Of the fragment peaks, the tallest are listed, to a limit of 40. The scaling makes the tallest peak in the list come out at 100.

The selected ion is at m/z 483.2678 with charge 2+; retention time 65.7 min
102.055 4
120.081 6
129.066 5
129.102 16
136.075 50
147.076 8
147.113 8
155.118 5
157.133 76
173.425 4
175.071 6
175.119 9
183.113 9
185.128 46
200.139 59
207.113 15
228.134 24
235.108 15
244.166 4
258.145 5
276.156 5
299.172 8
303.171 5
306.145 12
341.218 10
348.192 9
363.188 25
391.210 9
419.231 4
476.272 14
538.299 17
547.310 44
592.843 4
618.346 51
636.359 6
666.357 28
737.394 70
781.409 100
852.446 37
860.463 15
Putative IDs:
* LAYAALSEK, 0.99
Chemical formula: C44H72N10O14
Theoretical neutral mass: 964.5229 Da
Mass error: -2.0 ppm
Bond coverage: 8 of 8
Protein match: Ribosomal silencing factor RsfS (rsfS, C0D9L4)
Protein positions: 10-18
Neutral mass: 964.521 Da
Order not shown by the fragments: none
Fragment matches:
| m/z | ion |
|---|---|
| 781.41 | y7 |
| 157.13 | a2 |
| 618.35 | y6 |
| 136.08 | imm(Y) |
| 185.13 | b2 |
| 547.31 | y5 |
| 852.45 | y8 |
| 363.19 | y3 |
| 129.10 | y1-H2O |
| 235.11 | int. AY |
| 207.11 | int. AY-CO |
| 476.27 | y4 |
| 306.15 | int. AYA |
| 391.21 | y7++ |
| 348.19 | b3 |
| 147.11 | y1 |
| 276.16 | y2 |
| 258.15 | y2-H2O |
| 419.23 | b4 |
| 102.06 | imm(E) |

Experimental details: Study of urolithin metabolism by gut Enterocloster species. Cultures of E. asparagiformis, E. citroniae and E. pacaense were treated with urolithin M6 or DMSO vehicle, and untargeted proteomics was used to find proteins induced by the urolithin, leading to a 10-hydroxy urolithin dehydroxylase operon (uxd). Anaerobic cultures treated 4 h with 50 µM urolithin M6 or DMSO; cells pelleted, PBS-washed, sonicated in Tris/NaCl lysis buffer with protease inhibitors; soluble proteins analysed by untargeted LC-MS/MS on an Orbitrap Fusion. The sample: material: cell lysate; treatment: vehicle (DMSO); time: 4 h. Peptides were generated by digestion with trypsin. For these measurements the instrument was Orbitrap Fusion.